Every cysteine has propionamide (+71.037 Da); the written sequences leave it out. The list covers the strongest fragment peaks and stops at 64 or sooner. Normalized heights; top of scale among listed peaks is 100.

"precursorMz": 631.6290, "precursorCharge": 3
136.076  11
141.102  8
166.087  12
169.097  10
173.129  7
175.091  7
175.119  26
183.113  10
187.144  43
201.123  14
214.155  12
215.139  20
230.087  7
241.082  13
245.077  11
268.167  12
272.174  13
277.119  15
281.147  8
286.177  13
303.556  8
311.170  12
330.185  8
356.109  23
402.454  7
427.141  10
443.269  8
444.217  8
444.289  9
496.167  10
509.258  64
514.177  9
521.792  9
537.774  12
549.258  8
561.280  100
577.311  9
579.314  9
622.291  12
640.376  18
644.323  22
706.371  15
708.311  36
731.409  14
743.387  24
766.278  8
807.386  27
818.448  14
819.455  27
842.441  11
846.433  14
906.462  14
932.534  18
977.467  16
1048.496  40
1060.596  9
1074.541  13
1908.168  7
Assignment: EEDASLSSPAVVM[+15.9949]PTMGR
Confidence: high
Mass error: -0.2 ppm
Intensity explained: 37%
Taxon: Bos taurus
Measured neutral mass: 1891.865 Da
Stretches of unproven order: E1-S8, P9-A10, P14-G17
Fragment annotation: 175.119 y1, 241.082 b2-18, 268.167 internal PAV, 281.147 y5^2, 356.109 b3-18, 427.141 b4-18, 514.177 b5-18, 537.774 y10^2, 561.280 y5, 644.323 y6-64, 708.311 y6, 743.387 y7-64, 807.386 y7, 906.462 y8, 1074.541 y10

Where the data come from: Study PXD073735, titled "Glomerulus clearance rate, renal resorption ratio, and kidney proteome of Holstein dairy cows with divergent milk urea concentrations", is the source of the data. This one is from Bos taurus. Proteolysis: trypsin. The data come from Q Exactive HF.